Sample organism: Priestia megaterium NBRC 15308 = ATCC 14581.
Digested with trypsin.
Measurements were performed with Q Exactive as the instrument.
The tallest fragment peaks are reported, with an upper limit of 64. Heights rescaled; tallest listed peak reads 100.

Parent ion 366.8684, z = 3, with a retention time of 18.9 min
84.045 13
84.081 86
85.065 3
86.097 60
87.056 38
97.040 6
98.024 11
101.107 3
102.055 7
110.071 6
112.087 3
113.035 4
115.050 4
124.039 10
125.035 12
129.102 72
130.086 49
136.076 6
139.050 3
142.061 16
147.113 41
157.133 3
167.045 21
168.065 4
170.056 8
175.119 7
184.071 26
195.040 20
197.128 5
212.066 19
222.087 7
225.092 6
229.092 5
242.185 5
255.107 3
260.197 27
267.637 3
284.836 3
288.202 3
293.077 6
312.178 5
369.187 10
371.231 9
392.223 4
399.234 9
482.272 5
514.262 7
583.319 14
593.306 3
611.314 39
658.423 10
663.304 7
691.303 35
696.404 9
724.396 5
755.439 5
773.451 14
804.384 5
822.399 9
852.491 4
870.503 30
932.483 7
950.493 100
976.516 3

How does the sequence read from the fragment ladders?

The uncharged mass of the precursor at m/z 366.8684 (3+) is 1097.583 Da.

y series | from C-terminus | start H2O + H+ (19.018):
y1 147.113: +128.095 = K
y2 260.197: +113.084 = L/I
y? 658.423: +398.226 = a stretch that the mass alone does not identify
y? 773.451: +115.028 = D
y? 870.503: +97.052 = P
The last y ion falls 228.09 short of MH+, which corresponds to a mass that would fit M + P, or N + N

Partial sequence: [gap 228.09]PD[gap 398.226]LK. L is written for L/I.

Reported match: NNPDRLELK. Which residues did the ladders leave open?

Gap 228.09 -> NN (228.086)
Gap 398.226 -> RLE (398.228)
The peptide's calculated mass is 1097.583 Da.

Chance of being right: 99%
Peak identities:
147.113	y1
260.197	y2
658.423	y5
773.451	y6
870.503	y7
229.092	b2
129.102	y1-H2O
130.086	y1-NH3
242.185	y2-H2O
371.231	y3-H2O
755.439	y6-H2O
852.491	y7-H2O
212.066	b2-NH3
87.056	a1
369.187	internal PDR
399.234	internal RLE
482.272	internal PDRL
514.262	internal DRLE
611.314	internal PDRLE
724.396	internal PDRLEL
84.045	Imm-E-H2O
84.081	Imm-K-NH3
86.097	Imm-L/I
101.107	Imm-K
102.055	Imm-E
112.087	Imm-R-NH3